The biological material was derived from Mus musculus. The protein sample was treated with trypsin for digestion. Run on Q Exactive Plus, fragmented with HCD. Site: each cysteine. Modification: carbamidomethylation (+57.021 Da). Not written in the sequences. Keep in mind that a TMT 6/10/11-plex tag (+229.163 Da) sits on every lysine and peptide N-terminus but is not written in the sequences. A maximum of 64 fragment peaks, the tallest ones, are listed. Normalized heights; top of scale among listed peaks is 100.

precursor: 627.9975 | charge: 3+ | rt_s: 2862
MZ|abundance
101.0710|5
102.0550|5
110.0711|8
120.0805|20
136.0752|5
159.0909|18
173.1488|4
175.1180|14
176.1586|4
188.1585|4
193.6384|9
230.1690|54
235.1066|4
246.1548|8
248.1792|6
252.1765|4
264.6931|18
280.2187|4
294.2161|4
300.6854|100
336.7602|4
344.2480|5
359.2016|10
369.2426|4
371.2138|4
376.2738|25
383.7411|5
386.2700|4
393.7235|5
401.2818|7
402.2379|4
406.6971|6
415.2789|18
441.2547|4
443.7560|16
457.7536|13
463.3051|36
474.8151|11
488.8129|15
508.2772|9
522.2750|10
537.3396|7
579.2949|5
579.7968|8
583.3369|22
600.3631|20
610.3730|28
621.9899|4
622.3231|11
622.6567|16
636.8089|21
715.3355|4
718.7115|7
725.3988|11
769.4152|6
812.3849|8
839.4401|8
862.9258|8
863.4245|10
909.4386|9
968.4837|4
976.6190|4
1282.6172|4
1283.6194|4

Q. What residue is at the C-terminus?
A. Lysine, symbol K.

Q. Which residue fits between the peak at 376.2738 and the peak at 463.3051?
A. With a residue mass of 87.0320, serine (S) matches the gap of 87.0313.

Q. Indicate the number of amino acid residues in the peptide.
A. The peptide is 11 residues long.

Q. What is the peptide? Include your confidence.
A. RVDWQENDFSK (confidence 99%)

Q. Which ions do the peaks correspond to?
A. b(3)++ 300.6854, cleaved tag 230.1690, y(2) 463.3051, y(3) 610.3730, y(1) 376.2738, b(3)-NH3 583.3369, b(8)++ 636.8089, imm. F 120.0805, b(3) 600.3631, imm. W 159.0909, prec-NH3+++ 13C 622.6567, b(5)++ 457.7536, prec-NH3+++ 622.3231, y(4) 725.3988, b(6)++ 522.2750, b(1)++ 193.6384, y(5) 839.4401, b(4)-NH3 769.4152, imm. E 102.0550, b(7)++ 579.2949, b(4)++ 393.7235, imm. Q 101.0710, y(6) 968.4837, y(8) 13C 1283.6194, prec-H2O+++ 621.9899, b(1) 386.2700, y(8) 1282.6172, FS internal 235.1066

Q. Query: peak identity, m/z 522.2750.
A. The peak at m/z 522.2750 comes from b(6)++, that is, the first 6 residues (RVDWQE), charge 2+.

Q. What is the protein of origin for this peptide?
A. Acetyl-CoA carboxylase 1 (Acaca, Q5SWU9), residues 265 to 275.